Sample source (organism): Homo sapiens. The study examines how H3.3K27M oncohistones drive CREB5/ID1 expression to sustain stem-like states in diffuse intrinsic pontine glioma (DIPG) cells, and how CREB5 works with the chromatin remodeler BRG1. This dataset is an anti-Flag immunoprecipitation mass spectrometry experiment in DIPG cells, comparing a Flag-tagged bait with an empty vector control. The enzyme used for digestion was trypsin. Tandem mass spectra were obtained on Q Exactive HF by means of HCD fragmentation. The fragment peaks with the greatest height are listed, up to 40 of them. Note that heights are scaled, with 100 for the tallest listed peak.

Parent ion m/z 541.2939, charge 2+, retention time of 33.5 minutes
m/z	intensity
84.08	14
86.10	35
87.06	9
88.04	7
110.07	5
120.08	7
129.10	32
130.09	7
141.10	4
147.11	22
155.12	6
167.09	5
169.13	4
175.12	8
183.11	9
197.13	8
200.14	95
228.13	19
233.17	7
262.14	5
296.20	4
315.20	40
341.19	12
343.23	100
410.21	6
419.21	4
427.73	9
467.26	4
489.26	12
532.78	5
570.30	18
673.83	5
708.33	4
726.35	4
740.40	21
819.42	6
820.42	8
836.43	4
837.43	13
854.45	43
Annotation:
147.11  y1
341.19  y2
570.30  y4
740.40  y6
854.45  y7
427.73  y7(2+)
228.13  b2
129.10  y1-18
130.09  y1-17
836.43  y7-18
837.43  y7-17
419.21  y7-17(2+)
87.06  a1
200.14  a2
532.78  parent-17(2+)
84.08  K-17 immonium
86.10  L/I immonium
110.07  H immonium
Possible sequences:
  NINGITQH(cam)K 0.90
Modifications: carbamidomethylation on H8
Calculated monoisotopic mass: 1080.5676 Da
Share of listed intensity explained: 58%
Bond coverage: 5 of 8
Source protein: Serrate RNA effector molecule homolog (SRRT, Q9BXP5)
Protein's organism: Homo sapiens
Precursor neutral mass: 1080.573 Da
Residues the ladder does not order: N1-I2, G4-I5, T6-Q7